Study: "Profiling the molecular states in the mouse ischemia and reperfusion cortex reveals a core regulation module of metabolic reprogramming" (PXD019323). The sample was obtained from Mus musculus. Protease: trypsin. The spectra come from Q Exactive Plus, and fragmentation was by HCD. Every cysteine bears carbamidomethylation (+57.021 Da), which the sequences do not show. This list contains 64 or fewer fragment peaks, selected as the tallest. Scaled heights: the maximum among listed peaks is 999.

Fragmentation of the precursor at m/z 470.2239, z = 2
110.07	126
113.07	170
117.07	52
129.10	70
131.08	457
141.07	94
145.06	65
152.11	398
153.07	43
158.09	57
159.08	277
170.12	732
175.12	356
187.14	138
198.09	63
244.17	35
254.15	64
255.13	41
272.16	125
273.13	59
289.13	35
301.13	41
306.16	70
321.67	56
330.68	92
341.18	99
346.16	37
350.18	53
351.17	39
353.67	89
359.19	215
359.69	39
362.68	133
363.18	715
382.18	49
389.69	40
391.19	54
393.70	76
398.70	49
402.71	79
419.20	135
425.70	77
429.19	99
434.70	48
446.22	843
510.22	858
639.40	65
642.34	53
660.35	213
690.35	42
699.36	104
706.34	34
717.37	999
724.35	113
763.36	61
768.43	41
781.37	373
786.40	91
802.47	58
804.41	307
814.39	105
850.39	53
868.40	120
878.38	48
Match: ASGK(+86.04)M(+15.99)GMR - high, 90%
Calculated mass: 938.4314 Da
Matched intensity: 66%
Bond coverage: 7 of 7
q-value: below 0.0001
Precursor neutral mass: 938.433 Da
Order not shown by the fragments: none
Peaks accounted for: y1 at 175.12 | y2 at 306.16 | y3 at 363.18 | y4 at 510.22 | y5 at 724.35 | y5 2+ at 362.68 | y6 at 781.37 | y6 2+ at 391.19 | y7 at 868.40 | y7 2+ at 434.70 | b2 at 159.08 | b5 2+ at 289.13 | y1-NH3 at 158.09 | y3-NH3 at 346.16 | y4-CH4SO at 446.22 | y5-CH4SO at 660.35 | y5-CH4SO 2+ at 330.68 | y6-CH4SO at 717.37 | y6-CH4SO 2+ at 359.19 | y7-CH4SO at 804.41 | y7-H2O at 850.39 | y7-CH4SO 2+ at 402.71 | y7-H2O 2+ at 425.70 | b2-H2O at 141.07 | b3-H2O at 198.09 | a2 at 131.08 | internal-GK(+86.04)M(+15.99) at 419.20